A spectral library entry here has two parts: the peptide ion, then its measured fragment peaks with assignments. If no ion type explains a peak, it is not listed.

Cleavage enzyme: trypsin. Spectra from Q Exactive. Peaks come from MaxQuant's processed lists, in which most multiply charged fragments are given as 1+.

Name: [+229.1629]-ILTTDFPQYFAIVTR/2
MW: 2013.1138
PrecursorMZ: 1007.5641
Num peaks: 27
120.081 16 F immonium
136.076 14 Y immonium
158.093 4 y1-NH3
175.119 17 y1
226.119 17 int. PQ
230.170 100 cleaved tag
259.140 4 y2-NH3
276.167 3 y2
315.260 32 a1
343.255 42 b1
389.182 8 int. PQY
428.344 3 a2
456.339 19 b2
536.251 4 int. FPQY
557.387 9 b3
559.357 3 y5
607.289 4 int. PQYFA
773.462 36 b5
892.535 3 a6
920.530 23 b6
1094.600 15 y9
1145.641 7 b8
1241.669 30 y10
1457.740 4 y12
1558.793 7 y13
1671.876 8 y14
2014.128 7 precursor
Conf.: 0.99